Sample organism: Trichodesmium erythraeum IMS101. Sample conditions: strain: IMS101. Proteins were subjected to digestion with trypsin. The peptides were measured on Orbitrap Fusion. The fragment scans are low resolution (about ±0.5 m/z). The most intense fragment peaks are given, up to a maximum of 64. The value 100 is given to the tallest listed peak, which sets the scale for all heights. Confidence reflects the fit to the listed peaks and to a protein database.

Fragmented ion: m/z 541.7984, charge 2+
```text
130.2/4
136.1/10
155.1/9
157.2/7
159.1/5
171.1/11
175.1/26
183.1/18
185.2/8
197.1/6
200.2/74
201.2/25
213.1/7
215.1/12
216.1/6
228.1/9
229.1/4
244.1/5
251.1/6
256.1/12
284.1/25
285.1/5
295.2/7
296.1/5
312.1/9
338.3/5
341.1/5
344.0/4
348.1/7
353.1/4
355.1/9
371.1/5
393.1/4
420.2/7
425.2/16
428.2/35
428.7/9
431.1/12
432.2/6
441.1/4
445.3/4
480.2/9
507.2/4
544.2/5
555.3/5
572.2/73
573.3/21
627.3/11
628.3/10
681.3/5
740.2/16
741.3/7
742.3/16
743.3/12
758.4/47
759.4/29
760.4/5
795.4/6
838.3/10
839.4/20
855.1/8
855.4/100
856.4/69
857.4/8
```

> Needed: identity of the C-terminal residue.
Arginine, R.

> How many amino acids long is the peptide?
Residues: 8.

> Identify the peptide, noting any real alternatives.
NLPWFLHR
Reliability: confident

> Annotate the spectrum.
175.1 is y1 | 312.1 is y2 | 425.2 is y3 | 572.2 is y4 | 758.4 is y5 | 855.4 is y6 | 428.2 is y6++ | 228.1 is b2 | 157.2 is y1-H2O | 295.2 is y2-NH3 | 555.3 is y4-NH3 | 200.2 is a2 | 159.1 is immonium W | 573.3 is y4 M+1 | 759.4 is y5 M+1 | 856.4 is y6 M+1

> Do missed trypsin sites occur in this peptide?
Zero.